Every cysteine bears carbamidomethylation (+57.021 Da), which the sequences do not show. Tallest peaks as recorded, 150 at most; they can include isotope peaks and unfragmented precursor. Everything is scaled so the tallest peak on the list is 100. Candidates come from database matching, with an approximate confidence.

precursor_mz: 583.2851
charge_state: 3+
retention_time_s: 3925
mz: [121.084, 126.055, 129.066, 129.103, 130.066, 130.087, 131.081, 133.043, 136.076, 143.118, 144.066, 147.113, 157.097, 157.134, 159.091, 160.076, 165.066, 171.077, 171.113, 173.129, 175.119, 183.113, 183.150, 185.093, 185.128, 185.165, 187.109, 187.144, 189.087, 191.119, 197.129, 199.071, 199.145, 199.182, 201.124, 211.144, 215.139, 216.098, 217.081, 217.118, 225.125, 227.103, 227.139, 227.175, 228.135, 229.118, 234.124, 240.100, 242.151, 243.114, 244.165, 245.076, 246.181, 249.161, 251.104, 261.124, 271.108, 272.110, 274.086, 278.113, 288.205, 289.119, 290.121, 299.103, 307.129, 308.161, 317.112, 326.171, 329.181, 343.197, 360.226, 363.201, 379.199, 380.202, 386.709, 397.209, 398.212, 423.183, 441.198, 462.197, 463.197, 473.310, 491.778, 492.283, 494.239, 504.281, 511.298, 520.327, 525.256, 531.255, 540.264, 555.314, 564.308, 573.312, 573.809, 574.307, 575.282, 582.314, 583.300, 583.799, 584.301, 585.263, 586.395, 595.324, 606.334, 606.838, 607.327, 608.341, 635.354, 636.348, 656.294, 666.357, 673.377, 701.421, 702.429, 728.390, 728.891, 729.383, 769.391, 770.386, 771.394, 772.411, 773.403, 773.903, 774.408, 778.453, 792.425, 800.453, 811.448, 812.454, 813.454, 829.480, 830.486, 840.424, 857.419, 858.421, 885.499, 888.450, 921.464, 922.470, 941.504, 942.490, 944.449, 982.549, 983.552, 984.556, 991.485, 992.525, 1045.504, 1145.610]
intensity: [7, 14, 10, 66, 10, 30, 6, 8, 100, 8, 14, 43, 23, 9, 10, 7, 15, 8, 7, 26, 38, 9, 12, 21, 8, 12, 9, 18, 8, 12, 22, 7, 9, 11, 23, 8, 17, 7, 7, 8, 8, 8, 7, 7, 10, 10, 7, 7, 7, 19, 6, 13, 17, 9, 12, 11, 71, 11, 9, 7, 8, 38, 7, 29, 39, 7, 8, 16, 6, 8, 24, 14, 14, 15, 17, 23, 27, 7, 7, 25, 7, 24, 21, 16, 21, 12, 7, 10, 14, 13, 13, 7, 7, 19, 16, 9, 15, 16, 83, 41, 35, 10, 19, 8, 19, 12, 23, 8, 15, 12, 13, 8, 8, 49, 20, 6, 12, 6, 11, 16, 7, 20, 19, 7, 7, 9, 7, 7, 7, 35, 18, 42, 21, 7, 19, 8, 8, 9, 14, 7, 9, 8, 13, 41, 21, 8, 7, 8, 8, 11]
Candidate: (+26)-SAYGGLQTSSYLMSTR
Match probability: 0.70
Runners-up: another sequence or form, probability 0.30
Matched peaks: imm(Y) 136.076 | y1 175.119 | b5 462.197 | a2 157.097 | y5 607.327 | y4 494.239 | b2 185.093 | y7 857.419 | y6 770.386 | b6 575.282 | y3 363.201 | y8 944.449 | y9 1045.504 | y7 13C 858.421 | y6 13C 771.394 | b5 13C 463.197

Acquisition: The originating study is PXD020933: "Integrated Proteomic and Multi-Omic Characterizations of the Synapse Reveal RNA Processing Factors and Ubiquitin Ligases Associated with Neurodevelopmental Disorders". Organisms in this study: Homo sapiens and Mus musculus. Conditions of this sample: strain: hiPSC-derived induced neurons; material: induced neurons; time: 3 weeks; extract: postsynaptic density fraction. Digestion of the proteins employed trypsin. Mass spectrometer: Q Exactive. Fragmentation method: HCD.